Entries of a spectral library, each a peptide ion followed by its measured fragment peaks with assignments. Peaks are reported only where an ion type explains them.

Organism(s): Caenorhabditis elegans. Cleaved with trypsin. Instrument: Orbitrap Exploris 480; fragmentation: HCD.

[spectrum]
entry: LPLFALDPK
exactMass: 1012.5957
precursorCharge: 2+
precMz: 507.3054
m/z	Int. %	label
120.080	71	immonium F
129.102	13	y(1)-H2O
147.112	13	y(1)
183.148	24	a(2)
211.143	21	b(2)
219.112	4	int(FA)
226.154	10	y(2)-H2O
244.164	100	y(2)
261.159	4	int(LF)
324.227	6	b(3)
332.195	4	int(LFA)
358.212	6	int(PLF)
429.250	6	int(PLFA)
447.219	8	int(FALD)
450.763	6	y(8)++
542.328	9	b(5)
543.315	10	y(5)
657.353	23	int(PLFALD)
690.376	18	y(6)
770.435	15	b(7)
803.457	25	y(7)
900.530	6	y(8)
Confidence: very strong